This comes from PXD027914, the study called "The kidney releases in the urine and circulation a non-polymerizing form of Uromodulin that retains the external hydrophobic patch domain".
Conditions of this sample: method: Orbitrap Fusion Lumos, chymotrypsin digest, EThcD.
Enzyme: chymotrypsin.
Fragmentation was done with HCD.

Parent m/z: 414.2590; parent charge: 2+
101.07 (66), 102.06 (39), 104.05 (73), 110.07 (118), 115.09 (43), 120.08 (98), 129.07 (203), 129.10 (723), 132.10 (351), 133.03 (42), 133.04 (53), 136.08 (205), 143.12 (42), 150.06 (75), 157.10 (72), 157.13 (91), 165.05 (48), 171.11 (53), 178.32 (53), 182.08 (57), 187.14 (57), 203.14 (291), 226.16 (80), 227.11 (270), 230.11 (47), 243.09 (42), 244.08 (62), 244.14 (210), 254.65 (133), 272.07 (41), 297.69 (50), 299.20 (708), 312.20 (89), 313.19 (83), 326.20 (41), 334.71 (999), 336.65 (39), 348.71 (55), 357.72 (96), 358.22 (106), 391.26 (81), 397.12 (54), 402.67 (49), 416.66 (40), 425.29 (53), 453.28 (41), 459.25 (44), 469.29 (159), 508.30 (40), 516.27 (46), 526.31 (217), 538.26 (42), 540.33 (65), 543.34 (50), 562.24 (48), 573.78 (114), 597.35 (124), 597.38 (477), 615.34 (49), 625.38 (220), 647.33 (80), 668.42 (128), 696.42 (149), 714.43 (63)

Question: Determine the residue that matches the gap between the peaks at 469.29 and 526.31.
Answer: Delta = 57.02; match: glycine (G) (residue mass 57.02).

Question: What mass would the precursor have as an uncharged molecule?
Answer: It is 826.503 Da, since (m/z − 1.00728) × 2 gives that value.

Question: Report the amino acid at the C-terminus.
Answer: L/I = leucine or isoleucine.

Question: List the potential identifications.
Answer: SRPKGVAL
Assignment confidence: high, 99%
Competing matches: none

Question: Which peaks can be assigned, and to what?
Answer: 132.10 y1 | 203.14 y2 | 227.11 b2-NH3 | 244.14 b2 | 254.65 b5-H2O^2 | 313.19 b6^2 | 348.71 b7^2 | 453.28 PKGVA internal | 469.29 b4 | 508.30 b5-H2O | 526.31 b5 | 597.38 a6 | 625.38 b6 | 668.42 a7 | 696.42 b7